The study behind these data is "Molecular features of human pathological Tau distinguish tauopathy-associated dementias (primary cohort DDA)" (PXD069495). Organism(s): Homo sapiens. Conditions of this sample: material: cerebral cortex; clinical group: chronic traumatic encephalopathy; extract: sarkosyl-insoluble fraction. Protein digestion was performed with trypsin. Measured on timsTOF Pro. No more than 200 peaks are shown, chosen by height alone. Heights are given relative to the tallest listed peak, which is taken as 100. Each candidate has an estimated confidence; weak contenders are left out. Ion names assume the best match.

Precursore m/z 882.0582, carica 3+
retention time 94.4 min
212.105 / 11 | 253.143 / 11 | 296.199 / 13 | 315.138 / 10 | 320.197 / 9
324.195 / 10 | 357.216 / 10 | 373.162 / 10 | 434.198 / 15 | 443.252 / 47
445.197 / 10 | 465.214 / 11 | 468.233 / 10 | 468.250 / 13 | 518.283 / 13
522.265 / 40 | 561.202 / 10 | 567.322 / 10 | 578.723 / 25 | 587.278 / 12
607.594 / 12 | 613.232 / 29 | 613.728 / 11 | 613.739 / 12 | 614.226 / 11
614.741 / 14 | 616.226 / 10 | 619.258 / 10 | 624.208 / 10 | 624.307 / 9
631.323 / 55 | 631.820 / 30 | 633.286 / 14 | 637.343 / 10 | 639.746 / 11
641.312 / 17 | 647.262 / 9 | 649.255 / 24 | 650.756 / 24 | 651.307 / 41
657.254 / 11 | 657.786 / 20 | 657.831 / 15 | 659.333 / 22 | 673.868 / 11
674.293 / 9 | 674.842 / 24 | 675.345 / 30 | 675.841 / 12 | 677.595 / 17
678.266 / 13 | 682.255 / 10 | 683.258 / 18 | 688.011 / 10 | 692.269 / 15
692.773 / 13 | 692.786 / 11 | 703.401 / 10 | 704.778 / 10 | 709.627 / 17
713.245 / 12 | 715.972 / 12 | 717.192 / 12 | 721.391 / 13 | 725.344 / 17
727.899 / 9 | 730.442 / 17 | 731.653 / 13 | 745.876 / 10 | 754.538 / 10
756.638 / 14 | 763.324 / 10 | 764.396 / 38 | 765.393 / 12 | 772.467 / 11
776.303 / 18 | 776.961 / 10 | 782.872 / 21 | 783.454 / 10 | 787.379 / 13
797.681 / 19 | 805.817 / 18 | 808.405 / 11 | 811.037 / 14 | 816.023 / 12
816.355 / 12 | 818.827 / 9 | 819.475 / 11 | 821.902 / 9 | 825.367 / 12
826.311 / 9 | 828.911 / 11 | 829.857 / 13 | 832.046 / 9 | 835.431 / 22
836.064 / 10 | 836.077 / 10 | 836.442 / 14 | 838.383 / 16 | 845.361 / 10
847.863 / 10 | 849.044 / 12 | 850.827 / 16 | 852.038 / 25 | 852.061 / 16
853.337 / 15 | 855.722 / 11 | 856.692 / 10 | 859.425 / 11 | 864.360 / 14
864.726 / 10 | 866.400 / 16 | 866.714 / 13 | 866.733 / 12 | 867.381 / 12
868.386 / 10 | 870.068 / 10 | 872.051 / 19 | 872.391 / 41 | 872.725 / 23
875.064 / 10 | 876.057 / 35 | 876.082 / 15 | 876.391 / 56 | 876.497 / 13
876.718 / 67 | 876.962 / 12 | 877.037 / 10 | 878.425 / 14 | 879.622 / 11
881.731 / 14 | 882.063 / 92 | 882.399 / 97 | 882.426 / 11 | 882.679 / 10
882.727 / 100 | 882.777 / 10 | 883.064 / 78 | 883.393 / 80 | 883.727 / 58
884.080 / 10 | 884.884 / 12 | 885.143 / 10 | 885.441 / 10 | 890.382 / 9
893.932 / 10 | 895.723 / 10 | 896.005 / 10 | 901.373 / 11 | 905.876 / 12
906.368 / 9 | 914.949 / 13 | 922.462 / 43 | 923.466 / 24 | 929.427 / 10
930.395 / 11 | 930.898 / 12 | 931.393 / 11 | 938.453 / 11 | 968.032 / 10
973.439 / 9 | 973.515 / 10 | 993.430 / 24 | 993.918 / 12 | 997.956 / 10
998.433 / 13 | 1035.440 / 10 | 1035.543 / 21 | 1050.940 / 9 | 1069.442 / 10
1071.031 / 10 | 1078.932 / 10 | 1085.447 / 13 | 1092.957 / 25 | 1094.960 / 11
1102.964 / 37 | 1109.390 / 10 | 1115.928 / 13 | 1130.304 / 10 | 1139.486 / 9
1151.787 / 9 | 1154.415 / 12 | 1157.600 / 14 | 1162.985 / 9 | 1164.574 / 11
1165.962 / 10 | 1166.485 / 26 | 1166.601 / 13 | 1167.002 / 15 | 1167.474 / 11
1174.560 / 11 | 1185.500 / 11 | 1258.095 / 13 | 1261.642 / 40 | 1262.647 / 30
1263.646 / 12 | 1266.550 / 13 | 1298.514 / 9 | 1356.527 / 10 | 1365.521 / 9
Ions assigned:
mz,ion
522.265,y4
651.307,y5 +E
764.396,y6 +L
835.431,y7 +A
922.462,y8 +S
1035.543,y9 +L
518.283,y9^2+
1164.574,y10 +E
1261.642,y11 +P
631.323,y11^2+
674.842,y12^2+ +S
745.876,y14^2+ +AA
993.430,y20^2+
1165.962,y23^2+ +ESE
443.252,b4
659.333,b6 +SE
787.379,b8 +GA
1154.415,b12
1092.957,y22-NH3^2+
296.199,b3-H2O
641.312,b6-H2O
1365.521,b15-H2O
876.057,precursor-H2O^3+
631.820,y11^2+ M+1
675.345,y12^2+ M+1
675.841,y12^2+ M+2
765.393,y6 M+1
836.442,y7 M+1
876.391,precursor-H2O^3+ M+1
876.718,precursor-H2O^3+ M+2
923.466,y8 M+1
1262.647,y11 M+1
1263.646,y11 M+2
Assignment: LSLESEGAGEGAAASPELSALEEAFR + an iron(III) ion in place of three protons (+52.911 Da) (site open), probability 90%
Species: Homo sapiens
Precursor neutral mass: 2643.153 Da